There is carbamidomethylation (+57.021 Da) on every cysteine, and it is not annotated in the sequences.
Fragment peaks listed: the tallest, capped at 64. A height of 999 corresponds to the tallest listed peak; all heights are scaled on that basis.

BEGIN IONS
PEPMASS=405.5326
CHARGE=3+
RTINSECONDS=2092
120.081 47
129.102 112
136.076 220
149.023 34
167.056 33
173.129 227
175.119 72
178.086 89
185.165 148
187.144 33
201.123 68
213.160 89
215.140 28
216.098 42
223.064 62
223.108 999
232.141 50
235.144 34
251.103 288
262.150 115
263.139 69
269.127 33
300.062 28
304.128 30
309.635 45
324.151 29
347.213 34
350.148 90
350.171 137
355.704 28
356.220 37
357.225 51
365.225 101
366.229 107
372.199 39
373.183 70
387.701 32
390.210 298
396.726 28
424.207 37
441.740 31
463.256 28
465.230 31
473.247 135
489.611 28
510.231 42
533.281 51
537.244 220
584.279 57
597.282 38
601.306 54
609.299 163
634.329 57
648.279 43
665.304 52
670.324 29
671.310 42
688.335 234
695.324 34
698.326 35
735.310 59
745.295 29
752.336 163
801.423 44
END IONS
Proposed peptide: SYVLSQM[+15.9949]QSR [0.99]
PTMs: oxidation on M7
Mass error: -0.1 ppm
Matched intensity: 70%
Residues whose order the peaks leave open: S1-Y2
Fragment ions: imm. Y = 136.076 | internal LS-CO = 173.129 | y1 = 175.119 | internal VL-CO = 185.165 | internal LS = 201.123 | internal VL = 213.160 | internal SQ = 216.098 | a2 = 223.108 | internal YV-CO = 235.144 | b2 = 251.103 | y2 = 262.150 | internal YV = 263.139 | y4++ = 269.127 | y5-H2O++ = 324.151 | b3 = 350.171 | y3-H2O = 372.199 | y3-NH3 = 373.183 | y3 = 390.210 | y7-H2O++ = 424.207 | b4 = 463.256 | y4-CH4SO = 473.247 | y4 = 537.244 | y5-CH4SO = 601.306 | y5-NH3 = 648.279 | y5 = 665.304 | y6-CH4SO = 688.335 | y6-NH3 = 735.310 | y6 = 752.336 | y7-CH4SO = 801.423

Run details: For digestion, trypsin was used. Instrument | Q Exactive HF.